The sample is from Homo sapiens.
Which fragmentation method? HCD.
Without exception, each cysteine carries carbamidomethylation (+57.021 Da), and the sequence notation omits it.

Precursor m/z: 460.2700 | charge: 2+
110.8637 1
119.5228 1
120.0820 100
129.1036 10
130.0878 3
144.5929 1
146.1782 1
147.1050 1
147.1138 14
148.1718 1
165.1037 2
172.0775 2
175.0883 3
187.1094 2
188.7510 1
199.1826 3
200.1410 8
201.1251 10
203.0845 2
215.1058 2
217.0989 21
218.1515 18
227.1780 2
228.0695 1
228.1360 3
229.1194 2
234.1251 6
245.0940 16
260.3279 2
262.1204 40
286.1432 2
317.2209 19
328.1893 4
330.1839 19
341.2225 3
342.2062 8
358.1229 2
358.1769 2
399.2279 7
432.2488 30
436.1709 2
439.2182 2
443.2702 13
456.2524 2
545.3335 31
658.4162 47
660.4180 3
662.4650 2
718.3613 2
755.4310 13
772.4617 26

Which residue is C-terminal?
K, lysine.

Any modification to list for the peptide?
No.

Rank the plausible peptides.
FNLLDVAK
Probability: 0.99
Also possible: -

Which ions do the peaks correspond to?
imm(F) at 120.0820, y1-H2O at 129.1036, y1-NH3 at 130.0878, y1 at 147.1138, int DV-CO at 187.1094, int LL-CO at 199.1826, y2-H2O at 200.1410, y2-NH3 at 201.1251, int DV at 215.1058, y2 at 218.1515, int LL at 227.1780, int NL at 228.1360, int LD at 229.1194, a2 at 234.1251, b2-NH3 at 245.0940, b2 at 262.1204, int DVA at 286.1432, y3 at 317.2209, int LDV at 328.1893, int NLL at 341.2225, int LLD at 342.2062, b3-NH3 at 358.1769, int LDVA at 399.2279, y4 at 432.2488, y5 at 545.3335, y6 at 658.4162, y7-NH3 at 755.4310, y7 at 772.4617

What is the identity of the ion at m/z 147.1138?
The ion y1 accounts for m/z 147.1138: the last residue (K), charge 1+.

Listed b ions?
b2.

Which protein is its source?
Growth/differentiation factor 3 (GDF3, Q9NR23), residues 181 to 188.